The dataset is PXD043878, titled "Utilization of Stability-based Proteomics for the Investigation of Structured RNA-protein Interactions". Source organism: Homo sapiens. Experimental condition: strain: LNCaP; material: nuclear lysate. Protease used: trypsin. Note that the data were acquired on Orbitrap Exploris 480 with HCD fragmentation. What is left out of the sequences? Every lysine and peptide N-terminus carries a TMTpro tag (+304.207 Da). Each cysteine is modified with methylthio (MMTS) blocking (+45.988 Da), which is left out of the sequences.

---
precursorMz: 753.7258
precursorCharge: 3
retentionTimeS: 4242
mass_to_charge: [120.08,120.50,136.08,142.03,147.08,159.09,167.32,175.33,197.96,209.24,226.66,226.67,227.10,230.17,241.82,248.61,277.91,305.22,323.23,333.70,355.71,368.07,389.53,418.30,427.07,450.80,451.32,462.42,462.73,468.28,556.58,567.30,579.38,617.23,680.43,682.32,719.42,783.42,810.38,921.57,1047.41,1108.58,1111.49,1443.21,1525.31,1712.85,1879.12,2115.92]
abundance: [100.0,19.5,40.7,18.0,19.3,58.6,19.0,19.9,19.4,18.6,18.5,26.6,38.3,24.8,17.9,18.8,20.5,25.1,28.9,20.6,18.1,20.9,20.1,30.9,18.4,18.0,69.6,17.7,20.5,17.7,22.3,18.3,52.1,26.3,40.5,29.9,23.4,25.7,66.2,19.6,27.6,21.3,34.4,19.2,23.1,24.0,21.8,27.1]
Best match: ICDQWDNLGALTQK
Confidence in the match: 99%
PTMs: only the fixed ones | Molecular formula: C86[13C]14H161N21[15N]4O29S2 | Monoisotopic mass: 2258.1685 Da | Precursor error: -5.7 ppm | Share of listed intensity explained: 33% | Taxon: Homo sapiens | Measured neutral mass: 2258.156 Da | Order taken from the database: W5-D6, N7-L8, G9-L11
Annotation: immonium W 159.09, cleaved tag 305.22, b1 418.30, y1 451.32, b2 567.30, y2 579.38, y3 680.43, b3 682.32, b4 810.38, y6 921.57, b6 1111.49